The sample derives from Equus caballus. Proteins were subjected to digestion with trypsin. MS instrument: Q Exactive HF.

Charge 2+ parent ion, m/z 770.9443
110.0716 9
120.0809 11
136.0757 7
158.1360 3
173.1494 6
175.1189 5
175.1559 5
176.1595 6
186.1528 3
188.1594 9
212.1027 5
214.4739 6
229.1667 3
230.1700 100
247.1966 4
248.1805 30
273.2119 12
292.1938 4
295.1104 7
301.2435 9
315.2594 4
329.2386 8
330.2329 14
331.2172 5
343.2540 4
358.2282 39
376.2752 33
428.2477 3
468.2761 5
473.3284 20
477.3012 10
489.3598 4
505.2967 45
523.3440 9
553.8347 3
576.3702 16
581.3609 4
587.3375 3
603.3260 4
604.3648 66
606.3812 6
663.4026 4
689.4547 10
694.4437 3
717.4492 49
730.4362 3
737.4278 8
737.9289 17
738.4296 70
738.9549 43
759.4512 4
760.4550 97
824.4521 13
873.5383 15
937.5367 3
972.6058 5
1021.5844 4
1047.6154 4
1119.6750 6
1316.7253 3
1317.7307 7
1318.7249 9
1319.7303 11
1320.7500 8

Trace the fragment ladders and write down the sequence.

At charge 2+, a precursor m/z of 770.9443 gives a neutral mass of 1539.874 Da.

y series, reading in from the C-terminus, initial value water plus a proton (19.018):
y1 376.2752: +357.2574 = K(+229.16)
y2 523.3440: +147.0688 = F
y 824.4521: +301.1081 = a mass that would fit D + W
y 937.5367: +113.0846 = L/I
Last y ion to MH+: 603.34 = residues left unassigned

b ladder (N-terminus first), start = proton (1.007):
b1 358.2282: +357.2209 = Q with the terminal +229.16
b2 505.2967: +147.0685 = F
b3 604.3648: +99.0681 = V
b4 717.4492: +113.0844 = L/I

Reading, N- to C-terminus: (tmt)-QFVL[301.1081 Da]FK(tmt) (unresolved stretches are given as masses). L stands for leucine or isoleucine, which have the same mass.

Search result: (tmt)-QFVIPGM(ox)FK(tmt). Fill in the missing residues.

PGM(ox) accounts for the 301.1081 gap (calc. 301.110).
Peptide mass: 1539.889 Da (calculated).

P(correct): 99%
Explained peaks: [(120.08, "immonium F"), (230.17, "cleaved tag"), (330.23, "a(1)+"), (358.23, "b(1)+"), (376.28, "y(1)+"), (477.30, "a(2)+"), (505.30, "b(2)+"), (523.34, "y(2)+"), (576.37, "a(3)+"), (587.34, "b(3)-NH3+"), (604.36, "b(3)+"), (606.38, "y(3)-CH4SO+"), (663.40, "y(4)-CH4SO+"), (689.45, "a(4)+"), (717.45, "b(4)+"), (738.95, "precursor-CH4SO++"), (760.46, "y(5)-CH4SO+"), (824.45, "y(5)+"), (873.54, "y(6)-CH4SO+"), (937.54, "y(6)+"), (972.61, "y(7)-CH4SO+"), (1119.68, "y(8)-CH4SO+")]